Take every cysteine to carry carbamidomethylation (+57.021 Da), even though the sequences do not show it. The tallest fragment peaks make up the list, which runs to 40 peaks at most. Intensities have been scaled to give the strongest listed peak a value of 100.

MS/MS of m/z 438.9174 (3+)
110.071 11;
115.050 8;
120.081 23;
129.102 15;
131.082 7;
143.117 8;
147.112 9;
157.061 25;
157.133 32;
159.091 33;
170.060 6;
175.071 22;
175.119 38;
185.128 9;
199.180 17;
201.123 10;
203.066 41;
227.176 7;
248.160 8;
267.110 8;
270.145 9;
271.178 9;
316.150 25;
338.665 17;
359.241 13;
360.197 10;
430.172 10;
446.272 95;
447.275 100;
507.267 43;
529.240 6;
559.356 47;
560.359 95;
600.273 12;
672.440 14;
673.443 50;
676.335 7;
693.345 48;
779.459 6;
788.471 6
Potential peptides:
1. EHYVAIQLLTK, 0.90
Modified residues: none
Theoretical neutral mass: 1313.7343 Da
Error: -3.0 ppm
Matched intensity: 8%
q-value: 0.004
Taxon: Mus musculus
Explained peaks:
* 110.071 = immonium H
* 129.102 = y1-18
* 147.112 = y1
* 248.160 = y2
* 267.110 = b2
* 430.172 = b3
* 529.240 = b4
* 600.273 = b5
Likely co-fragmented peptide: SDLLSAIR, 2+, precursor 437.75. Ions: y1 175.119, b2 203.066, b3 316.150, y3 359.241, y4 446.272, y5 559.356, y6 672.440

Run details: Sampled organism(s): Mus musculus. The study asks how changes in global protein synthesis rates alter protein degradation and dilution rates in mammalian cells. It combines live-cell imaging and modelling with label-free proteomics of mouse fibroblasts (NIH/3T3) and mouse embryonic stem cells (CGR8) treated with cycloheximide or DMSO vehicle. The proteins had been digested by trypsin. Instrument = Orbitrap Exploris 480; fragmentation = HCD.